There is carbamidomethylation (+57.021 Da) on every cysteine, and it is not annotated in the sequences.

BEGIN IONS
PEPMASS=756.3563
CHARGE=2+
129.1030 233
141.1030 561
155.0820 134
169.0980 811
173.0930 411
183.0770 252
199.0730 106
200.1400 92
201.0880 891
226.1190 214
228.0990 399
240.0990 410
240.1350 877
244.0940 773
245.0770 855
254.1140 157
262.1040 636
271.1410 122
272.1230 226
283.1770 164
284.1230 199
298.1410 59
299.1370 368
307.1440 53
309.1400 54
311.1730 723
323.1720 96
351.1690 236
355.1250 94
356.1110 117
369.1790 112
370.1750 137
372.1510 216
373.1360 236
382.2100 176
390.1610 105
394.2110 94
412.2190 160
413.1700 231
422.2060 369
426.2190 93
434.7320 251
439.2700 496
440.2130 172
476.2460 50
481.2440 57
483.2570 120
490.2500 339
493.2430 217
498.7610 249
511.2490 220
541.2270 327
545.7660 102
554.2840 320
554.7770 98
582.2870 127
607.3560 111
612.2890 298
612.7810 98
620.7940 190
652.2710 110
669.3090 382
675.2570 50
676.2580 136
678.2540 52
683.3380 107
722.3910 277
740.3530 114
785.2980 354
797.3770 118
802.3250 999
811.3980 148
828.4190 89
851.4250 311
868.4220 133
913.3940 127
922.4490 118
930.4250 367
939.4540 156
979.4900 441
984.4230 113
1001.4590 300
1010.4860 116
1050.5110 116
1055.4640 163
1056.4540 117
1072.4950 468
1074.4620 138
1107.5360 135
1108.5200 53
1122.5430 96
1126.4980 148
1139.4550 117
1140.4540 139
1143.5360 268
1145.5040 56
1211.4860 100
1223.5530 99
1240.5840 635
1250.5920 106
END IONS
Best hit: EAAPAAAKPADEQQS[+27.9949]
Confidence: 0.90
Modifications: formylation on S15
Molecular formula: C62H98N18O26
Mass error: +5.3 ppm
Explained intensity: 64%
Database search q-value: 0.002
Stretches of unproven order: E1-A2, P9-E12, Q14-S15
Fragment matches:
- AP-CO internal, 141.1030
- AP internal, 169.0980
- a2, 173.0930
- b2-H2O, 183.0770
- AK internal, 200.1400
- b2, 201.0880
- AAP internal, 240.1350
- y2-H2O, 244.0940
- y2-NH3, 245.0770
- b3-H2O, 254.1140
- y2, 262.1040
- b3, 272.1230
- PAD internal, 284.1230
- AAPA internal, 311.1730
- b4-H2O, 351.1690
- b4, 369.1790
- y3-H2O, 372.1510
- y3-NH3, 373.1360
- y3, 390.1610
- a5, 412.2190
- PADE internal, 413.1700
- b5-H2O, 422.2060
- PAAAK internal, 439.2700
- b5, 440.2130
- a6, 483.2570
- b6-H2O, 493.2430
- b6, 511.2490
- PADEQ internal, 541.2270
- b7, 582.2870
- y12-NH3²⁺, 612.2890
- y12²⁺, 620.7940
- y7-NH3, 785.2980
- y7, 802.3250
- y8-NH3, 913.3940
- y8, 930.4250
- y9-NH3, 984.4230
- y9, 1001.4590
- y10-NH3, 1055.4640
- y10, 1072.4950
- b12, 1122.5430
- y11-NH3, 1126.4980
- y11, 1143.5360
- y12-NH3, 1223.5530
- y12, 1240.5840
- b13, 1250.5920

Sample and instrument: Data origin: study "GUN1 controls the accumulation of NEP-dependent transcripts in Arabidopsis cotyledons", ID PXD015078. Source species: Arabidopsis thaliana. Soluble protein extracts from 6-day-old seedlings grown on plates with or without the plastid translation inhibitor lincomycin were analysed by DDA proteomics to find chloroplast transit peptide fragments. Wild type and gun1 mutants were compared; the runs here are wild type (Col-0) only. Experimental condition: strain: Col-0; genotype: wild type; material: seedlings (cotyledons); treatment: lincomycin; time: 6 days after sowing; extract: soluble protein fraction. The peptides come from proteins digested with trypsin. MS used: Q Exactive.